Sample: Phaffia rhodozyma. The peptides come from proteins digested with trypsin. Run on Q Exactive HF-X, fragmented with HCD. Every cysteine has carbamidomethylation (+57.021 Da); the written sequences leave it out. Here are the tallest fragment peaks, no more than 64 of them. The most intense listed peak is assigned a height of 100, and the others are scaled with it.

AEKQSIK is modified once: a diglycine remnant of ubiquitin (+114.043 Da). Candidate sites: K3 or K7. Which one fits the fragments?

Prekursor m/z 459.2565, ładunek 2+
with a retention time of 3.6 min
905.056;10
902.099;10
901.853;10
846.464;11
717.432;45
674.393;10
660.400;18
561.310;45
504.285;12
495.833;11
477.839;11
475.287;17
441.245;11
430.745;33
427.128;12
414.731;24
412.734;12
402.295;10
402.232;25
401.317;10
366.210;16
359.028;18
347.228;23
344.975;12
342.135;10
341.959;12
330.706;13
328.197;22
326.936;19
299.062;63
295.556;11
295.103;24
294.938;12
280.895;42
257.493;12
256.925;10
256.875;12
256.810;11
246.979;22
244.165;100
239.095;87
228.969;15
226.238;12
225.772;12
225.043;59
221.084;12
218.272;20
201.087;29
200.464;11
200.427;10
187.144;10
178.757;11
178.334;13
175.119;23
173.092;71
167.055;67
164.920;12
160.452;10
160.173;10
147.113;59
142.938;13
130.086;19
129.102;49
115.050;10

ion(s): y_1+ at 147.113, y_3+ at 347.228 and y_4+ at 475.287 | fits: K3 | does not fit: K7. Site: K3. Peptide: AEK(+114.04)QSIK.

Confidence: 0.99
Identified fragments: 129.10 y_1-H2O+; 130.09 y_1-NH3+; 147.11 y_1+; 173.09 a_2+; 201.09 b_2+; 347.23 y_3+; 414.73 y_6-H2O++; 475.29 y_4+; 717.43 y_5+; 846.46 y_6+